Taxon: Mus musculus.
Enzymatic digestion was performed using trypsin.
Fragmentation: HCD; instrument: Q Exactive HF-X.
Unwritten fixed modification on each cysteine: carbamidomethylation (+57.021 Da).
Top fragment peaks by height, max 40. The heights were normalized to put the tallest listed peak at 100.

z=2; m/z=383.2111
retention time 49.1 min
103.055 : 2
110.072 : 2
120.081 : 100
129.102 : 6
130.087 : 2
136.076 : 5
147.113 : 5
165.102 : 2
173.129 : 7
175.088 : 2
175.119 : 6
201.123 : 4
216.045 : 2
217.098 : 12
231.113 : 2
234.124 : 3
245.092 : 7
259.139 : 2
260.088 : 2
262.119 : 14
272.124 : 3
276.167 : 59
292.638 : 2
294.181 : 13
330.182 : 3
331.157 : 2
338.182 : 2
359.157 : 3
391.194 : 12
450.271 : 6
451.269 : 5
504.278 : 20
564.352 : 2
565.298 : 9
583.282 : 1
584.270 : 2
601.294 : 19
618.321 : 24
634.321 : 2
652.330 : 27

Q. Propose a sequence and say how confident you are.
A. LSDGVFK
Estimated confidence: 0.99
Also possible: none

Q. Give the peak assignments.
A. {"immonium F": 120.081, "y1-H2O": 129.102, "y1-NH3": 130.087, "y1": 147.113, "a2": 173.129, "b2": 201.123, "internal SDG": 260.088, "internal DGV": 272.124, "y2": 294.181, "internal SDGV": 359.157, "y4": 450.271, "y5": 565.298, "b6-H2O": 601.294, "y6-H2O": 634.321, "y6": 652.330}

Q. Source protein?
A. Prolargin (Prelp, Q9JK53), residues 203 to 209.

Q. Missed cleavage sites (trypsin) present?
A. No missed sites.

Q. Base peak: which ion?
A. The ion at m/z 120.081 is immonium F, corresponding to the immonium ion of phenylalanine.

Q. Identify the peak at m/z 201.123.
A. The annotation at m/z 201.123 is b2, which stands for the first 2 residues (LS), charge 1+.